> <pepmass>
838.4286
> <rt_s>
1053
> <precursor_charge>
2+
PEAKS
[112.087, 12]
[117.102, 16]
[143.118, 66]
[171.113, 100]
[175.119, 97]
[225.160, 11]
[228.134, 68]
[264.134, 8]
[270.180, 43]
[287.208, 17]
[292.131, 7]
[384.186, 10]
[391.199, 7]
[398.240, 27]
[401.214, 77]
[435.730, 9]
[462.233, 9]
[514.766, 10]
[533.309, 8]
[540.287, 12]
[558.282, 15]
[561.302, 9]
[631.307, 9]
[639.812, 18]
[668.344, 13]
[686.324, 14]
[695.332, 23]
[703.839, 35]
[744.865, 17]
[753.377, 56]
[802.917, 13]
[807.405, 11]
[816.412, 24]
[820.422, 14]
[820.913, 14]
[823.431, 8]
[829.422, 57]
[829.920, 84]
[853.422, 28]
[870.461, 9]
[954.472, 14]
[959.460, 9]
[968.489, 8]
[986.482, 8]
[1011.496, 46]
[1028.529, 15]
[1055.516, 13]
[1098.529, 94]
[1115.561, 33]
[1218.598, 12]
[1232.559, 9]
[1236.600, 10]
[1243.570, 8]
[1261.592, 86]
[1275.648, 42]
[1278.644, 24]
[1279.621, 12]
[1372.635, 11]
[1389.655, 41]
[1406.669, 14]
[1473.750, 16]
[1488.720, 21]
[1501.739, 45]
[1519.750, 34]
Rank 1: AVVQYSGTGQQRPER [99%]
Mods: none
Molecular formula: C70H114N24O24
Calculated mass: 1674.8438 Da
Matched intensity: 83%
Protein match: Collagen alpha-1(VI) chain (COL6A1, P12109)
Location: 874-888
Observed mass: 1674.843 Da
Fragment annotation:
112.087: imm. R-NH3
143.118: a(2)
171.113: b(2)
175.119: y(1)
228.134: internal VQ
264.134: internal QY-CO
270.180: b(3)
292.131: internal QY
384.186: y(3)-NH3
391.199: internal VQY
398.240: b(4)
401.214: y(3)
435.730: y(7)++
514.766: y(9)++
533.309: a(5)
540.287: y(4)-NH3
558.282: y(10)++
561.302: b(5)
631.307: b(6)-NH3
639.812: y(11)++
668.344: y(5)-NH3
695.332: y(12)-NH3++
703.839: y(12)++
744.865: y(13)-NH3++
753.377: y(13)++
802.917: y(14)++
829.422: precursor-H2O++
829.920: precursor-NH3++
853.422: y(7)-NH3
870.461: y(7)
954.472: y(8)-NH3
1011.496: y(9)-NH3
1028.529: y(9)
1098.529: y(10)-NH3
1115.561: y(10)
1261.592: y(11)-NH3
1275.648: b(12)
1389.655: y(12)-NH3
1406.669: y(12)
1473.750: a(14)
1488.720: y(13)-NH3
1501.739: b(14)

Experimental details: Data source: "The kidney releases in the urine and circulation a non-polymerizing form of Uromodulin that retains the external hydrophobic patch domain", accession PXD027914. The sample is from Homo sapiens. Sample details: material: urine; method: Orbitrap Exploris 480, FAIMS 3 compensation voltages, 180 min gradient. The proteins had been digested by trypsin. The fragments were produced by HCD.